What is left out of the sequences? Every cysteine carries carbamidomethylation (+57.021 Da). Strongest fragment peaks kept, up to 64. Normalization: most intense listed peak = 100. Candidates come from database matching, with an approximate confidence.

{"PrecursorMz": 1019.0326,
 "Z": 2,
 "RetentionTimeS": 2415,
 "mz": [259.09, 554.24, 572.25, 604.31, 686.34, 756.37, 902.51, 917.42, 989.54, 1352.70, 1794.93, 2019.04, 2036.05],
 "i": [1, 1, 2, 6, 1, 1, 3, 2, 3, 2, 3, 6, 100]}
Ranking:
  EIAEEISYLSGLKPMTGAK (probable, 90%)
Chemical formula: C90H149N21O30S
Calculated mass: 2036.0500 Da
Species: Caulobacter vibrioides
Neutral mass: 2036.051 Da
Residues whose order the peaks leave open: E1-I2, A3-E5, I6-L9, G11-K13, P14-K19
Peak labels: b5-H2O (554.24) | b5 (572.25) | y6 (604.31) | y9 (902.51) | b8-H2O (917.42) | y10 (989.54) | y17 (1794.93)

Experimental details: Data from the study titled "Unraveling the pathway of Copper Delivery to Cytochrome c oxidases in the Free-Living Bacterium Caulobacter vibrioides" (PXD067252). Sample origin: Caulobacter vibrioides NA1000. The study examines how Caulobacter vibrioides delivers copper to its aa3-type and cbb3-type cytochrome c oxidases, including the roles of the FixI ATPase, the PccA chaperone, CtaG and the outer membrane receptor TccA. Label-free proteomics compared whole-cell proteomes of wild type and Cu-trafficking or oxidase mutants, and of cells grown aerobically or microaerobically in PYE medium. Sample conditions: strain: NA1000; material: whole cells. The peptides result from digestion with trypsin. Note that the instrument was timsTOF Pro.